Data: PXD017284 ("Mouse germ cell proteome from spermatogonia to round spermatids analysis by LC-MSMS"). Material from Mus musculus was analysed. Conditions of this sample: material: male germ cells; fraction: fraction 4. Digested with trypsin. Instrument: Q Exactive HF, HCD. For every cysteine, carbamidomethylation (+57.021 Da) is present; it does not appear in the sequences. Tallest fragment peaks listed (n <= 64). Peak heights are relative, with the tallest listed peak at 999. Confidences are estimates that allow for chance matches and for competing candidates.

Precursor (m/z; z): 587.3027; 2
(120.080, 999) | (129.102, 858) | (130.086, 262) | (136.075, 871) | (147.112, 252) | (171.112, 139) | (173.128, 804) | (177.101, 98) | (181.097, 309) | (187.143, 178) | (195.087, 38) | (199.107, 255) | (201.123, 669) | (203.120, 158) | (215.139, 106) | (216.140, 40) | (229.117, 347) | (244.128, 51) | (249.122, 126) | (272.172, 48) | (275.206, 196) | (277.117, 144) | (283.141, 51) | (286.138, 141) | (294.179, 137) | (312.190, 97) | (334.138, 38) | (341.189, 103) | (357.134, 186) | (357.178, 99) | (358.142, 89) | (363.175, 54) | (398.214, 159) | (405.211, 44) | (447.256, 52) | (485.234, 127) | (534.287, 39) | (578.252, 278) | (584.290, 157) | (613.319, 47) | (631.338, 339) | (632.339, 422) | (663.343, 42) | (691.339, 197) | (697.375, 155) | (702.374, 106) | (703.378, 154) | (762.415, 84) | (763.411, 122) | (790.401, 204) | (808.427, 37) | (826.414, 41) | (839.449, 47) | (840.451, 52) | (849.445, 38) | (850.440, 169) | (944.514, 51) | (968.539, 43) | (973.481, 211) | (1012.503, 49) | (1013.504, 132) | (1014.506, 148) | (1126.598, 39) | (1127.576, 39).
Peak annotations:
m/z 147.112: y1
m/z 341.189: y3
m/z 398.214: y4
m/z 584.290: y5
m/z 697.375: y6
m/z 826.414: y7
m/z 973.481: y8
m/z 201.123: b2
m/z 129.102: y1-H2O
m/z 130.086: y1-NH3
m/z 173.128: a2
m/z 120.080: Imm-F
Suggested sequence: SIFELWGHGK
Match probability: 99%
Mods: none | Calculated monoisotopic mass: 1172.5978 Da | Error: -6.0 ppm | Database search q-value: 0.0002 | Organism: Mus musculus | Neutral mass: 1172.591 Da